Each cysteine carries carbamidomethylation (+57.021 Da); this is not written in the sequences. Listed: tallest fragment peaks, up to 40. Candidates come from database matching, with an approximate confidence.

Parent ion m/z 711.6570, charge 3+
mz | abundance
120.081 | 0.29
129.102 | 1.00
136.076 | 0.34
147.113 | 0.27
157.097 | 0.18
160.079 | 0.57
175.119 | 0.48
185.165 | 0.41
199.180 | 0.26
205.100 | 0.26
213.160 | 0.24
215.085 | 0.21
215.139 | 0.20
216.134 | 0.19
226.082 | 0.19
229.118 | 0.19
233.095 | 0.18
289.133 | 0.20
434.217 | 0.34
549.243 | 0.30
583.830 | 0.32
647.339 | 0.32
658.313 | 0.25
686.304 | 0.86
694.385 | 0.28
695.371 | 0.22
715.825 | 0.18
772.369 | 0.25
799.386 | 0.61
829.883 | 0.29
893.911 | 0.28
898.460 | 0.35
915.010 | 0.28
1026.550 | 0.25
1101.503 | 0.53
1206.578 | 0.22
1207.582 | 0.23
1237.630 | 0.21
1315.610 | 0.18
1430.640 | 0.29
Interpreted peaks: 175.119 is y1 | 185.165 is internal VI-CO | 205.100 is a2 | 213.160 is internal VI | 215.085 is b2-H2O | 229.118 is internal DI | 233.095 is b2 | 289.133 is internal CK | 434.217 is y3 | 549.243 is y4 | 658.313 is y10(2+) | 686.304 is y5 | 715.825 is y11(2+) | 772.369 is y12(2+) | 799.386 is y6 | 829.883 is y13(2+) | 893.911 is y15(2+) | 898.460 is y7 | 1026.550 is y8 | 1315.610 is y10 | 1430.640 is y11
Candidate: MTNGADIDECKVIHDVCR (confidence 99%)
Mods: only the fixed ones; Formula: C85H141N27O31S3; Theoretical neutral mass: 2131.9449 Da; Precursor mass error: +2.0 ppm; Share of listed intensity explained: 52%; Backbone bonds with an ion: 13 of 17; Precursor neutral mass: 2131.949 Da; Residues whose order the peaks leave open: M1-T2, G4-A5, E9-C10, V16-C17

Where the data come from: Organism of origin: Homo sapiens. Recorded for this sample: clinical group: histologically normal; time: fetal; material: testis; extract: basic reversed-phase peptide fractionation; method: basic reversed-phase fractionation, LTQ Orbitrap Elite; fraction: 19. These are HCD spectra.